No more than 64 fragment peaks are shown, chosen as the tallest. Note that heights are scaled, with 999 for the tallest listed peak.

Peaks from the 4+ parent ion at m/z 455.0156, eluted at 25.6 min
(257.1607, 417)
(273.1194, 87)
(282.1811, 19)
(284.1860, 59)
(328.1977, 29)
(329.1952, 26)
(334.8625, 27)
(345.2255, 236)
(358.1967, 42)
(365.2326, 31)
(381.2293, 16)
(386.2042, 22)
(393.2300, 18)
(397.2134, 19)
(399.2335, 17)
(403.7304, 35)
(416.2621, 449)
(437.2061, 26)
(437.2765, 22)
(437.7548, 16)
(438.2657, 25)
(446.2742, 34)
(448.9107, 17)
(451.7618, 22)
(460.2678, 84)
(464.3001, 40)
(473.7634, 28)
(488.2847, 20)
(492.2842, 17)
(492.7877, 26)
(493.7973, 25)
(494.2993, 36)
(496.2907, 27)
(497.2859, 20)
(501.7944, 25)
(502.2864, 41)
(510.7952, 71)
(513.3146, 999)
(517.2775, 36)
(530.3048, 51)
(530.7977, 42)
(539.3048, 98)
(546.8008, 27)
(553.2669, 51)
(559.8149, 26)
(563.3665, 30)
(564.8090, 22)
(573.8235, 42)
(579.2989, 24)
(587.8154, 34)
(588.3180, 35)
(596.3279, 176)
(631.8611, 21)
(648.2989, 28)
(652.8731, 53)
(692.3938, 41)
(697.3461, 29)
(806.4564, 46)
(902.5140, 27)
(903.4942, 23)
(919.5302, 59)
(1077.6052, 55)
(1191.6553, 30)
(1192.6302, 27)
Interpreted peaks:
257.1607,y5²⁺
273.1194,int. TGN
282.1811,int. LPA
328.1977,y3-NH3
345.2255,y3
365.2326,b3
386.2042,int. NLTG
399.2335,y8²⁺
403.7304,b7²⁺
416.2621,y4
451.7618,b8-NH3²⁺
460.2678,b8²⁺
464.3001,b4
496.2907,y5-NH3
501.7944,b9-H2O²⁺
502.2864,b9-NH3²⁺
510.7952,b9²⁺
513.3146,y5
530.3048,b10-H2O²⁺
530.7977,b10-NH3²⁺
539.3048,b10²⁺
563.3665,b5
587.8154,b11-NH3²⁺
588.3180,b11-NH3²⁺ 13C
596.3279,b11²⁺
652.8731,b12²⁺
692.3938,b13-H2O²⁺
806.4564,b7
902.5140,b8-NH3
919.5302,b8
1077.6052,b10
1191.6553,b11
Possible peptides: {"VKHVVENLTGNLPALGR": "very high"}
PTMs: none; Molecular formula: C80H137N25O23; Theoretical neutral mass: 1816.0319 Da; Precursor error: +0.8 ppm; Intensity explained: 80%; Backbone bonds with an ion: 11 of 16; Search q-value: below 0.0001; Measured neutral mass: 1816.033 Da

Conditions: The sample originates from Myxococcus xanthus. Sample details: material: cells; treatment: biotin 100 µM and cephalexin 35 µg/ml; time: 4 h; medium: 1% CTT liquid medium; extract: streptavidin enrichment of biotinylated proteins, on-bead tryptic digest. Peptides were generated by digestion with trypsin. The peptide ions were fragmented by HCD; the mass spectrometer was Orbitrap Exploris 480.